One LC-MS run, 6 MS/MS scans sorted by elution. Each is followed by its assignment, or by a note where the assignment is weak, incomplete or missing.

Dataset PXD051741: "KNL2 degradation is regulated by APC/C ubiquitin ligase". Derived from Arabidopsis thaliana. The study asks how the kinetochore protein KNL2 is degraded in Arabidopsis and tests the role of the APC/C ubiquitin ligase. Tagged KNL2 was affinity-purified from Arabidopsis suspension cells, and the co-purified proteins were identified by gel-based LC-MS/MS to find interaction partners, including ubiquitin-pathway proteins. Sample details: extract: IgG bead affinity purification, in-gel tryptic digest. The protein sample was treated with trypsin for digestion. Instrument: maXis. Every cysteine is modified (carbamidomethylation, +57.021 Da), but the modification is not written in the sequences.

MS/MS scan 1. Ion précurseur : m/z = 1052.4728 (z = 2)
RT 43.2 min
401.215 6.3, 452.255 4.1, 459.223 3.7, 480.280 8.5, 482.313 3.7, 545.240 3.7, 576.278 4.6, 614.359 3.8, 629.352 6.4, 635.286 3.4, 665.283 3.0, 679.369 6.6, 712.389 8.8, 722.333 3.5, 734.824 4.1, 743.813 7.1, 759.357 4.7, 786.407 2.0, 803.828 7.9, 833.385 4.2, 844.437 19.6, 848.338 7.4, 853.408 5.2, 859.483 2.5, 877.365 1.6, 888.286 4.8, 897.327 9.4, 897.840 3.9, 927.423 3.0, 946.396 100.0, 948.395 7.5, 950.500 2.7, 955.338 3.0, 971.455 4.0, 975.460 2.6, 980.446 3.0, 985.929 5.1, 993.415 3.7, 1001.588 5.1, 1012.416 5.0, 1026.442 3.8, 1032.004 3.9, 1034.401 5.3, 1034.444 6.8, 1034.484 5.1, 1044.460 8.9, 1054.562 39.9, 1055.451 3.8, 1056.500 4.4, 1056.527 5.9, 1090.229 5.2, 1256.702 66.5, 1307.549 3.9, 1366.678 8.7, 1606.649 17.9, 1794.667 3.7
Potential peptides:
1. VLPSTPSDWQNEDANSMGR, probability 0.90
Ions assigned: 480.280 = b5-H2O; 635.286 = y6; 803.828 = y14(2+); 946.396 = y17(2+); 993.415 = y9; 1307.549 = y11; 1606.649 = y14

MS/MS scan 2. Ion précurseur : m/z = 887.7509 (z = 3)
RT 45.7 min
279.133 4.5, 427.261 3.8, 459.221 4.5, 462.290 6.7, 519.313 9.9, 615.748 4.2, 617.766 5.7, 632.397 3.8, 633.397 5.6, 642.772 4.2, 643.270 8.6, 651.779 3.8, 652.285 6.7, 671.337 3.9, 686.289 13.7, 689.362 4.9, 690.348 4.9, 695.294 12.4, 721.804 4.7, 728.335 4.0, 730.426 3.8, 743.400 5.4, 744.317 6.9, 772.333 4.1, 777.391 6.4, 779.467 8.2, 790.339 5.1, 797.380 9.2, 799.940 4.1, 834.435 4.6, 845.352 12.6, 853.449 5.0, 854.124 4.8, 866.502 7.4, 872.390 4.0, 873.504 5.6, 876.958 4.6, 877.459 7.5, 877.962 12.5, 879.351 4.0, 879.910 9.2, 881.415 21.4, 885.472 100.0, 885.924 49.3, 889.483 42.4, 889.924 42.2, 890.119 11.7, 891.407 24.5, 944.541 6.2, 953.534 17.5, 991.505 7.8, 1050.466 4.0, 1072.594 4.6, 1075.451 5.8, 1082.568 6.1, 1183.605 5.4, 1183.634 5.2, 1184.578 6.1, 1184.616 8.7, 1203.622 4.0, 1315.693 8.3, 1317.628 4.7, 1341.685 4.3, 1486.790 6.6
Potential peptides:
1. SPQTNDTTTEGTSSATESSFIGTITK, probability 0.99
Ions assigned: 462.290 = y4; 519.313 = y5; 632.397 = y6; 643.270 = b6; 671.337 = y13(2+); 744.317 = b7; 779.467 = y7; 845.352 = b8; 866.502 = y8; 953.534 = y9; 1075.451 = b10; 1082.568 = y10; 1183.634 = y11; 1341.685 = y13

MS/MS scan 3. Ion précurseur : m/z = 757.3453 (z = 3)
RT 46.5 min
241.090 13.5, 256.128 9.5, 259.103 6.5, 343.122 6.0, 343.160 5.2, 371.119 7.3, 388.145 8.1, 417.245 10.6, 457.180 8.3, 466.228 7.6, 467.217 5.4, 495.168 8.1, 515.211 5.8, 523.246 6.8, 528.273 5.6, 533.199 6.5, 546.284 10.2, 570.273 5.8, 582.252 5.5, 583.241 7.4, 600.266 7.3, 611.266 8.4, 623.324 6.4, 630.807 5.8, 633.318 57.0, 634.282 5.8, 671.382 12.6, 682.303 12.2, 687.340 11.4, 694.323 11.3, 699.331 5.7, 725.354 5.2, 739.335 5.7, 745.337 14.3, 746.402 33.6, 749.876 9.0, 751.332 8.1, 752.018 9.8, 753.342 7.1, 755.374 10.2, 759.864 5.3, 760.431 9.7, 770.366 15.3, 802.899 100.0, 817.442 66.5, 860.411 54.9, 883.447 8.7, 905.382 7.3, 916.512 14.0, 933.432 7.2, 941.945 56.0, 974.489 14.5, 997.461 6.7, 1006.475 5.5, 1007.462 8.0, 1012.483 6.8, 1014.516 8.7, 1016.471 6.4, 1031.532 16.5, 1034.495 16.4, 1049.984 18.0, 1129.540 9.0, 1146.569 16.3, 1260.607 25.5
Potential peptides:
1. GNSEYDPDFSAIADGDKEALR, probability 0.90
Ions assigned: 241.090 = b3-H2O; 259.103 = b3; 371.119 = b4-NH3; 388.145 = b4; 495.168 = int SEYD; 533.199 = b5-H2O; 623.324 = y12(2+); 751.332 = p-H2O(3+); 802.899 = y15(2+); 860.411 = y16(2+); 933.432 = y17-NH3(2+); 941.945 = y17(2+); 974.489 = y9; 997.461 = y18-H2O(2+); 1049.984 = y19(2+)

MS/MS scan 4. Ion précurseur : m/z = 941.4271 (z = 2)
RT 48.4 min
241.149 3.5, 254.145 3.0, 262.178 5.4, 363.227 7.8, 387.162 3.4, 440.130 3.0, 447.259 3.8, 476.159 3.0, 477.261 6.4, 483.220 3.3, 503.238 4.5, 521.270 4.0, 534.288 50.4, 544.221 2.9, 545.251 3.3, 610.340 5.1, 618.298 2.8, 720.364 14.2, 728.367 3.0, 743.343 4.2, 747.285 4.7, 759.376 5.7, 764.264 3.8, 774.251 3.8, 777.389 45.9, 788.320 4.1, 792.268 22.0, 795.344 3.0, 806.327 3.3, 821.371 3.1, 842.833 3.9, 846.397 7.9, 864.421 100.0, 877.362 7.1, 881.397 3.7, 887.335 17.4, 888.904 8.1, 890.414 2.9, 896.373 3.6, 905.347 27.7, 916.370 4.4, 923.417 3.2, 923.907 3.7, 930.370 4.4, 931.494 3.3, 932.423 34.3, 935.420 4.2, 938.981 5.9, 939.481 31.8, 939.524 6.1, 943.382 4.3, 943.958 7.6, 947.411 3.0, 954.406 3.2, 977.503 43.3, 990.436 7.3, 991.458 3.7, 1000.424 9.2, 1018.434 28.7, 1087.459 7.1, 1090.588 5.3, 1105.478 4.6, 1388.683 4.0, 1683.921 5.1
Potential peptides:
1. ASTASVGDGGQSSNDAKDSK, probability 0.45
Ions assigned: 477.261 = y4; 759.376 = y7-H2O; 777.389 = y7; 846.397 = y8-H2O; 864.421 = y8; 932.423 = p-H2O(2+); 1000.424 = b12-H2O; 1018.434 = b12; 1087.459 = b13-H2O; 1105.478 = b13

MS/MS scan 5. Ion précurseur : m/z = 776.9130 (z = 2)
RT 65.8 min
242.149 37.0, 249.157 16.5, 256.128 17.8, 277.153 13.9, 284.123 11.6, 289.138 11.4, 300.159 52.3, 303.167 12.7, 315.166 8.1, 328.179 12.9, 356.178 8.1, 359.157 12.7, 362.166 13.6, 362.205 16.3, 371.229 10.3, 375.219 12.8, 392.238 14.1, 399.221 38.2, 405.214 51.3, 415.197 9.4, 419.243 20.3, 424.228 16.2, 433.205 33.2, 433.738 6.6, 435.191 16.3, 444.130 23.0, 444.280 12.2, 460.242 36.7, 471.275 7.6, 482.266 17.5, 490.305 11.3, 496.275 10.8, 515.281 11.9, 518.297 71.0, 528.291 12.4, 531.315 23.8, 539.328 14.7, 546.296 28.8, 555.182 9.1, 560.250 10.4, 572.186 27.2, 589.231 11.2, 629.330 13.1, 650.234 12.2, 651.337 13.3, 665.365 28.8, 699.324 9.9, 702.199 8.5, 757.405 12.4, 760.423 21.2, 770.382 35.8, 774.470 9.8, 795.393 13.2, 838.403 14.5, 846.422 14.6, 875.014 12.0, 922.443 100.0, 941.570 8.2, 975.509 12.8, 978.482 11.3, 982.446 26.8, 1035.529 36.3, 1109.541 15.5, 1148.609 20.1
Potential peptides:
1. YLQLIFPGSDLMR, probability 0.90
Ions assigned: 249.157 = a2; 277.153 = b2; 405.214 = b3; 419.243 = y3; 490.305 = a4; 518.297 = b4; 922.443 = y8; 1035.529 = y9; 1148.609 = y10

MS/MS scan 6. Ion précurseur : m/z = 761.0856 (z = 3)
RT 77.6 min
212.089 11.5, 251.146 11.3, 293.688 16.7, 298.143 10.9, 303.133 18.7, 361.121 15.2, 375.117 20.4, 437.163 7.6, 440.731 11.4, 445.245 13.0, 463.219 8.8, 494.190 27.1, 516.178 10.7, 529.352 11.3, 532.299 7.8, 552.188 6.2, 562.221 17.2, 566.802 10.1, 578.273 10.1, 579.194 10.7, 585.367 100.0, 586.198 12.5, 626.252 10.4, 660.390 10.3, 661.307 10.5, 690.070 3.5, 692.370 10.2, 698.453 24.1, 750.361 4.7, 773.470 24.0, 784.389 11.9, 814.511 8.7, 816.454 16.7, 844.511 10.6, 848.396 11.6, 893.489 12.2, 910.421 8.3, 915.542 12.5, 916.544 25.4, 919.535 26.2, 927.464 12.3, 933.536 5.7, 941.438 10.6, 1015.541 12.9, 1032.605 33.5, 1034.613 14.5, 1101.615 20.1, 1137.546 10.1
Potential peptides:
1. LVVHLEDLLSFDSDLPSLIR, probability 0.90
Ions assigned: 437.163 = int SFDS; 463.219 = int LSFD; 585.367 = y5; 698.453 = y6; 919.535 = b8; 1015.541 = y9; 1032.605 = b9; 1101.615 = b10-H2O